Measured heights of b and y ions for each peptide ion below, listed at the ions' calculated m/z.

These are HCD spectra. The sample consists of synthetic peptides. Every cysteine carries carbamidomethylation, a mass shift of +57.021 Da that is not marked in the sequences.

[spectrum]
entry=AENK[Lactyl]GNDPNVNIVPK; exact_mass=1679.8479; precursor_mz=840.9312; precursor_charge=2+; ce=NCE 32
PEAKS
147.113 <675> "y1+"
201.087 <85> "b2+"
244.166 <999> "y2+"
315.130 <197> "b3+"
343.234 <195> "y3+"
456.318 <8> "y4+"
498.280 <32> "y9++"
515.246 <124> "b4+"
570.361 <107> "y5+"
669.429 <24> "y6+"
683.870 <70> "y12++"
801.337 <134> "b7+"
880.525 <306> "y8+"
995.552 <84> "y9+"
1109.595 <29> "y10+"
1111.501 <87> "b10+"
1166.616 <352> "y11+"
1338.628 <32> "b12+"
1366.733 <108> "y12+"

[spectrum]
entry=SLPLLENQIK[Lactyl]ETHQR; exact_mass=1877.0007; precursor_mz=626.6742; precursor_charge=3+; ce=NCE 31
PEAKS
175.119 <534> "y1+"
201.123 <721> "b2+"
271.146 <54> "y4++"
298.176 <201> "b3+"
303.178 <234> "y2+"
335.667 <30> "y5++"
411.260 <54> "b4+"
435.725 <73> "y6++"
440.236 <425> "y3+"
492.267 <47> "y7++"
524.344 <11> "b5+"
613.318 <298> "y9++"
670.327 <433> "y5+"
677.839 <311> "y10++"
734.381 <999> "y11++"
788.422 <72> "b13++"
790.923 <492> "y12++"
839.450 <643> "y13++"
852.452 <76> "b14++"
870.443 <652> "y6+"
983.527 <257> "y7+"
1008.572 <29> "b9+"
1111.585 <25> "y8+"
1225.628 <157> "y9+"
1354.671 <78> "y10+"
1467.755 <42> "y11+"

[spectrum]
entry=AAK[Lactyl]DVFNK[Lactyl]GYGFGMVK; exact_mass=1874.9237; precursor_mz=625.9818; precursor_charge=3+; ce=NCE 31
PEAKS
143.081 <999> "b2+"
147.113 <307> "y1+"
246.181 <116> "y2+"
279.150 <22> "b5++"
343.198 <145> "b3+"
377.222 <35> "y3+"
434.243 <151> "y4+"
458.225 <229> "b4+"
509.764 <40> "b8++"
529.771 <73> "y9++"
557.293 <94> "b5+"
581.312 <47> "y5+"
638.333 <418> "y6+"
660.326 <3> "y11++"
704.361 <59> "b6+"
750.362 <3> "b13++"
801.396 <356> "y7+"
818.404 <87> "b7+"
858.418 <509> "y8+"
1018.520 <50> "b8+"
1058.534 <53> "y9+"
1172.577 <28> "y10+"
1319.645 <14> "y11+"

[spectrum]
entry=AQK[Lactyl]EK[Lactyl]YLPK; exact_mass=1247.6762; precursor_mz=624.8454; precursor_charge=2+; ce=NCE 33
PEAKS
147.113 <302> "y1+"
200.103 <285> "b2+"
244.166 <999> "y2+"
357.250 <186> "y3+"
400.219 <229> "b3+"
520.313 <129> "y4+"
525.297 <101> "y7++"
529.262 <33> "b4+"
589.327 <19> "y8++"
720.429 <201> "y5+"
729.378 <49> "b5+"
849.472 <415> "y6+"
892.441 <44> "b6+"
1005.525 <20> "b7+"
1049.588 <622> "y7+"